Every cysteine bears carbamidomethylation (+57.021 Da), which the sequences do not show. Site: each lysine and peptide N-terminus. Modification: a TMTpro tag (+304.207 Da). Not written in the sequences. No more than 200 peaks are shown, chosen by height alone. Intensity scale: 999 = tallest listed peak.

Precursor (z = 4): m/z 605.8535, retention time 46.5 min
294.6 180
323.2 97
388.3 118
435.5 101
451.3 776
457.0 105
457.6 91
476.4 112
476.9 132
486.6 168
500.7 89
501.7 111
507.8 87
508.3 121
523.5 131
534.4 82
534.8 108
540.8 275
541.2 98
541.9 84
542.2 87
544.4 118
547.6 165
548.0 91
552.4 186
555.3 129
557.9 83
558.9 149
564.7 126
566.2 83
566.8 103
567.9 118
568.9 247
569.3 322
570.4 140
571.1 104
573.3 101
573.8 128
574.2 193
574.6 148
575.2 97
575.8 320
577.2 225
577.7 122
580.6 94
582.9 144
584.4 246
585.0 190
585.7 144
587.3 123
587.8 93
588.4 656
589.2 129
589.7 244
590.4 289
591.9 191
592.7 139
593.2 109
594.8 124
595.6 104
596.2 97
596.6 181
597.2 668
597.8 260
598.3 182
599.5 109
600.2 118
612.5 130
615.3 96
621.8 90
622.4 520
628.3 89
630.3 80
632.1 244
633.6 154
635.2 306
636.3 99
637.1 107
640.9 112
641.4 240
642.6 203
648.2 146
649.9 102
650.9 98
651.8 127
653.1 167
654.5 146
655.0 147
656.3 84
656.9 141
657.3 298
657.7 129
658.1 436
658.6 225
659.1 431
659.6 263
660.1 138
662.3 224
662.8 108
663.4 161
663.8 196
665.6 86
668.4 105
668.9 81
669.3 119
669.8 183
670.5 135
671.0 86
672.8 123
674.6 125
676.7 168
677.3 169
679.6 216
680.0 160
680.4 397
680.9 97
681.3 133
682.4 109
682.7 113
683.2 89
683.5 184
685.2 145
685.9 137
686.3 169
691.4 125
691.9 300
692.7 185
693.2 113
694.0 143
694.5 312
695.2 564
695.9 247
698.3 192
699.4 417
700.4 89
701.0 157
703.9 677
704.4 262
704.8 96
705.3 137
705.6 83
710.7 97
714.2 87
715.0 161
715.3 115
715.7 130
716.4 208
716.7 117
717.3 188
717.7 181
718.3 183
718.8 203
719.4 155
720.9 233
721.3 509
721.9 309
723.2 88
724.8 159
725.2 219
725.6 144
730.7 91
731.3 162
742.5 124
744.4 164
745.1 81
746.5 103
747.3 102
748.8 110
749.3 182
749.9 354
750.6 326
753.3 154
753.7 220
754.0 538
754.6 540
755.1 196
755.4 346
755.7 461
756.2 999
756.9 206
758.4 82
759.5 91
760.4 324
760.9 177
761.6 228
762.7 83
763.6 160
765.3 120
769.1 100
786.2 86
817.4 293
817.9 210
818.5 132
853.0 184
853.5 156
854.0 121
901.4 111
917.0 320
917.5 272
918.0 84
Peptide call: KSQQYYLNAQHK (near certain, 99%)
Modified residues: only the fixed ones | Formula: C91[13C]21H177N23[15N]6O29 | Bonds covered: 6 of 11 | Observed mass: 2419.385 Da
Assigned peaks:
- y1, 451.3
- y2, 588.4
- y3, 716.4
- b5 2+, 622.4
- b6 2+, 703.9
- b7 2+, 760.4
- b10 2+, 917.0
- y2 M+1, 589.2

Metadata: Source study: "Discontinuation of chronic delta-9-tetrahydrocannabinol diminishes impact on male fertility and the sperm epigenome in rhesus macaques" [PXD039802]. The sample comes from Macaca mulatta. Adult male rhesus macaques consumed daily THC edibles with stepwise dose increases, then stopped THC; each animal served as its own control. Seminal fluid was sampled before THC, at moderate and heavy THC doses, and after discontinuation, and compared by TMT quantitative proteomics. Conditions of this sample: run type: fraction series; material: seminal fluid; mixed conditions: pre-THC, moderate THC, heavy THC and post-discontinuation samples plus pooled reference. The proteins were cleaved with trypsin. Data acquired on Orbitrap Fusion. Low-resolution MS/MS; allow 0.5 m/z on fragment masses.